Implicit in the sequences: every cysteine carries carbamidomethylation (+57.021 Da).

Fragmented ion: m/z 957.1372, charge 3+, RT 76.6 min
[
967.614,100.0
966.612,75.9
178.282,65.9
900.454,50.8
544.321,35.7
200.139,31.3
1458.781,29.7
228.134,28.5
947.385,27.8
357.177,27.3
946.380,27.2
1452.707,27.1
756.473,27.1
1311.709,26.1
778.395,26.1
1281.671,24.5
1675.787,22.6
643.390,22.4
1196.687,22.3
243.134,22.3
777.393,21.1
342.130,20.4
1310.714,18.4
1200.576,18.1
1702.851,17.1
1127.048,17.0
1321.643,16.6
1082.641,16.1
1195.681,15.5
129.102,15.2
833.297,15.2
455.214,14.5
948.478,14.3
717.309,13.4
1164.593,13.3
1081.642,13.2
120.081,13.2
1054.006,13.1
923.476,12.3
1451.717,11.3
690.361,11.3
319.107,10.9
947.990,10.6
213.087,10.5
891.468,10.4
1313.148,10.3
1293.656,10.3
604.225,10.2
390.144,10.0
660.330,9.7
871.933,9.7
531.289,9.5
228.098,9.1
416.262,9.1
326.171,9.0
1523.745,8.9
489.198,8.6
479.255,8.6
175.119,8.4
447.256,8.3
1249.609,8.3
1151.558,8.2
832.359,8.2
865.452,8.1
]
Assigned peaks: 531.29 (y6), 660.33 (y7), 479.26 (y10(2+)), 1675.79 (y16), 1127.05 (y22(2+)), 1200.58 (y23(2+)), 1321.64 (y25(2+)), 228.13 (b2), 357.18 (b3), 129.10 (y1-18), 200.14 (a2), 120.08 (Imm-F)
Proposed sequence: NIELFFSGSAKPIYDDDPSLEGGVNGK, very likely
Theoretical neutral mass: 2868.3818 Da
Backbone bonds with an ion: 8 of 26
Protein's organism: Homo sapiens
Precursor neutral mass: 2868.390 Da
Order not shown by the fragments: N1-I2, F6-K11, P12-D17, P18-L20, G22-K27

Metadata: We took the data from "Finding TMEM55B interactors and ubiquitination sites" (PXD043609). Species: Homo sapiens. Recorded for this sample: strain: U2OS; material: cells; genotype: overexpression of TMEM55B-GFP; extract: GFP immunoprecipitation, gel bands. Cleavage enzyme: trypsin. Instrument: Orbitrap Fusion Lumos, HCD.